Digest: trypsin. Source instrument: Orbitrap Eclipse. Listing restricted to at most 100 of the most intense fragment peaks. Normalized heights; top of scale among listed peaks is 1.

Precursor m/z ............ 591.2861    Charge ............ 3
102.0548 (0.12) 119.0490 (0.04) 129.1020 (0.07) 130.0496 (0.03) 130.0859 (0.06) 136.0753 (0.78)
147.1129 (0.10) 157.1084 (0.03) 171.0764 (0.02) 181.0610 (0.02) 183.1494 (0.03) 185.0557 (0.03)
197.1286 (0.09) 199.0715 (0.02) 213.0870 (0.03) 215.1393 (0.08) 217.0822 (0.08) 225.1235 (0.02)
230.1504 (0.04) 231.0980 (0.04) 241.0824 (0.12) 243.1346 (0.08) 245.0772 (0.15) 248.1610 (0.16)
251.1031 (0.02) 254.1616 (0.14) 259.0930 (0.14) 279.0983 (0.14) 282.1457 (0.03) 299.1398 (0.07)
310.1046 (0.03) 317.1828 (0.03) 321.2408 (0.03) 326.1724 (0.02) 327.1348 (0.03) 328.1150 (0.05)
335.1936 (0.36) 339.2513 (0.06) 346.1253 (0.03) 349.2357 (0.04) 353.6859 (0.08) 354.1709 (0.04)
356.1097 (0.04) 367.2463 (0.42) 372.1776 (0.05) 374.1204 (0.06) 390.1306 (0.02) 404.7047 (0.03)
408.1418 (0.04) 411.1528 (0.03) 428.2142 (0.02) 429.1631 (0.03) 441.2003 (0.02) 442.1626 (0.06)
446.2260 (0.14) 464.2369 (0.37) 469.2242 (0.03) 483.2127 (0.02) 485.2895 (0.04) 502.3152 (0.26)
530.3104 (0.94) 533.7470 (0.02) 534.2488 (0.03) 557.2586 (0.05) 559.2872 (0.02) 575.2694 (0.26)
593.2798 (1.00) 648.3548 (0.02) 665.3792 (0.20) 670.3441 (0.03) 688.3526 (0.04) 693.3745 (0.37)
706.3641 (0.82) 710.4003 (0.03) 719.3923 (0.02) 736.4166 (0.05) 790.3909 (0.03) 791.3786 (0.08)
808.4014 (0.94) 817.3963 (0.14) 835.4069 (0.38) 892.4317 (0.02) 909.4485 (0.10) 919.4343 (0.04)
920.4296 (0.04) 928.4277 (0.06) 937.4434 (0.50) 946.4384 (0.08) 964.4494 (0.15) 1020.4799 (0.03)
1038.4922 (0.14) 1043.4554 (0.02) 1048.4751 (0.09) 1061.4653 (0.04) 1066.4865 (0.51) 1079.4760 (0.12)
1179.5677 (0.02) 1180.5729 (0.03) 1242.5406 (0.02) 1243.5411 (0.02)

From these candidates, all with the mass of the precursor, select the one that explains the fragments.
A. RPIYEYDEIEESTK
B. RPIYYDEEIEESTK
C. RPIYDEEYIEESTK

B
Matching b and y ions: 18 for A, 22 for B and 14 for C.

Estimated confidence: near certain
Labelled peaks:
imm(E)	102.0548
y1-H2O	129.1020
y1-NH3	130.0859
imm(Y)	136.0753
y1	147.1129
int ES-H2O	199.0715
int EI-CO	215.1393
int ES	217.0822
int EI-H2O	225.1235
y2-H2O	230.1504
int EE-CO	231.0980
int EE-H2O	241.0824
int EI	243.1346
int DE	245.0772
y2	248.1610
int YD-CO	251.1031
b2	254.1616
int EE	259.0930
int YD	279.0983
int YY-CO	299.1398
y3-H2O	317.1828
int YY	327.1348
int EES-H2O	328.1150
y3	335.1936
a3	339.2513
int EES	346.1253
b3-H2O	349.2357
y6²⁺	353.6859
int DEE-H2O	356.1097
b3	367.2463
int EEI	372.1776
int DEE	374.1204
int YDE-H2O	390.1306
b6²⁺	404.7047
int YDE	408.1418
int YYD	442.1626
y4-H2O	446.2260
y4	464.2369
b7²⁺	469.2242
a4	502.3152
b4	530.3104
b8²⁺	533.7470
b8²⁺ 13C	534.2488
y5-H2O	575.2694
y5	593.2798
a5	665.3792
y6-H2O	688.3526
b5	693.3745
y6	706.3641
b6-H2O	790.3909
b6-NH3	791.3786
b6	808.4014
y7-H2O	817.3963
y7	835.4069
a7	909.4485
b7-H2O	919.4343
b7-H2O 13C	920.4296
b7	937.4434
y8-H2O	946.4384
y8	964.4494
a8	1038.4922
b8-H2O	1048.4751
y9-H2O	1061.4653
b8	1066.4865
y9	1079.4760
b9	1179.5677
b9 13C	1180.5729
y10	1242.5406
y10 13C	1243.5411